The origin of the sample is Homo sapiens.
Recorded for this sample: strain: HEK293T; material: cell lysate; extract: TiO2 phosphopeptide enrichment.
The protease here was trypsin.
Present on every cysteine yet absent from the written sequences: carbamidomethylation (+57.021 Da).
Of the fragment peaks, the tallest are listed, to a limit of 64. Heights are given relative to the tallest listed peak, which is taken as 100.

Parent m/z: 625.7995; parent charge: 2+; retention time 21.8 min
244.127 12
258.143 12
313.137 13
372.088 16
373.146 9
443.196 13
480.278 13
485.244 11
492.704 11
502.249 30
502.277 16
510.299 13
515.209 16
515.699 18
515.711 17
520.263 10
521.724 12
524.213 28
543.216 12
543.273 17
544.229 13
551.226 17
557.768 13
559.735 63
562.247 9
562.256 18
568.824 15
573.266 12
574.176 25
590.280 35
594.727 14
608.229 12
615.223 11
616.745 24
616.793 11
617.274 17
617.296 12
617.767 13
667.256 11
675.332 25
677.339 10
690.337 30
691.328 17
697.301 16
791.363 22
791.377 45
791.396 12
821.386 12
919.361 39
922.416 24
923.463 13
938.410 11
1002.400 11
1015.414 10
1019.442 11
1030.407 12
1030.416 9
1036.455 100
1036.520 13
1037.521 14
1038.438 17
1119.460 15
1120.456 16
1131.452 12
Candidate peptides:
- TLNMTTSPEEK: 99%
Theoretical neutral mass: 1249.5860 Da
Matched intensity: 21%
Bond coverage: 4 of 10
From protein: GMP synthase [glutamine-hydrolyzing] (GMPS, P49915)
Residues: 326-336
Species: Homo sapiens
Precursor neutral mass: 1249.584 Da
Annotation:
244.127 12 unassigned
258.143 12 y2-H2O
313.137 13 unassigned
372.088 16 unassigned
373.146 9 unassigned
443.196 13 b4-NH3
480.278 13 unassigned
485.244 11 unassigned
492.704 11 unassigned
502.249 30 y4
502.277 16 unassigned
510.299 13 unassigned
515.209 16 unassigned
515.699 18 unassigned
515.711 17 unassigned
520.263 10 unassigned
521.724 12 unassigned
524.213 28 unassigned
543.216 12 unassigned
543.273 17 unassigned
544.229 13 unassigned
551.226 17 unassigned
557.768 13 unassigned
559.735 63 unassigned
562.247 9 unassigned
562.256 18 unassigned
568.824 15 unassigned
573.266 12 unassigned
574.176 25 unassigned
590.280 35 unassigned
594.727 14 unassigned
608.229 12 unassigned
615.223 11 unassigned
616.745 24 unassigned
616.793 11 p-H2O^2
617.274 17 unassigned
617.296 12 p-H2O^2 13C
617.767 13 unassigned
667.256 11 unassigned
675.332 25 unassigned
677.339 10 unassigned
690.337 30 unassigned
691.328 17 unassigned
697.301 16 unassigned
791.363 22 unassigned
791.377 45 y7
791.396 12 unassigned
821.386 12 unassigned
919.361 39 unassigned
922.416 24 y8
923.463 13 unassigned
938.410 11 unassigned
1002.400 11 unassigned
1015.414 10 unassigned
1019.442 11 unassigned
1030.407 12 unassigned
1030.416 9 unassigned
1036.455 100 y9
1036.520 13 unassigned
1037.521 14 unassigned
1038.438 17 unassigned
1119.460 15 unassigned
1120.456 16 unassigned
1131.452 12 unassigned